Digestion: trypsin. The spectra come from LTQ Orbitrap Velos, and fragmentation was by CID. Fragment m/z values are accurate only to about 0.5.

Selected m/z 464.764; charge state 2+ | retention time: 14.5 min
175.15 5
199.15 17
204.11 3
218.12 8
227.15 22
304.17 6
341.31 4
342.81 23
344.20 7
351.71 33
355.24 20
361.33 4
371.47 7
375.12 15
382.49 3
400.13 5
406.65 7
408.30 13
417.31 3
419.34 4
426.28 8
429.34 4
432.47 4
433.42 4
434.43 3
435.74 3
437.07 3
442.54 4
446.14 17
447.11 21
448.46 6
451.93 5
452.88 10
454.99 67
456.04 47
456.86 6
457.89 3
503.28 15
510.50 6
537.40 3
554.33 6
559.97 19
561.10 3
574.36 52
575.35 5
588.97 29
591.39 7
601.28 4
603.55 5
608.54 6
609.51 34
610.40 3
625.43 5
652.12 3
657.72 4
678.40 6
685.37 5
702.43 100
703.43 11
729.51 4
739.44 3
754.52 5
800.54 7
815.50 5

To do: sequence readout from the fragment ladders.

Precursor: m/z 464.764; charge: 2+; neutral mass: 927.513 Da.

Here is the y series, read from the C-terminus and starting from water plus a proton (19.018):
y1 175.15: +156.13 = R
y2 304.17: +129.02 = E
y3 375.12: +70.95 = A
y4 503.28: +128.16 = K/Q
y5 574.36: +71.08 = A
y6 702.43: +128.07 = K/Q
y7 815.50: +113.07 = L/I
Step from the last y ion to MH+: 113.02 = L/I

The b series is read from the N-terminus and starts from a proton (1.007):
b2 227.15: +226.14 = tentatively E + P, or L/I + L/I, order unknown
b3 355.24: +128.09 = K/Q
b4 426.28: +71.04 = A
b5 554.33: +128.05 = K/Q
b6 625.43: +71.10 = A
b7 754.52: +129.09 = E
Delta mass, final b ion to full peptide (MH+ minus water): 155.99 = R

Calculated mass 927.514 Da; matched peptide ILQAQAER. These steps cannot tell L from I or K from Q.

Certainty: 0.99
Labelled peaks:
y1+	175.15
a2+	199.15
b2+	227.15
y2+	304.17
y6-H2O++	342.81
y6++	351.71
b3+	355.24
y3+	375.12
b4-H2O+ or y7++	408.30
b4+	426.28
y4+	503.28
b5-NH3+	537.40
b5+	554.33
y5+	574.36
y5+ M+1	575.35
b6+	625.43
y6-NH3+	685.37
y6+	702.43
y6+ M+1	703.43
b7+	754.52
y7+	815.50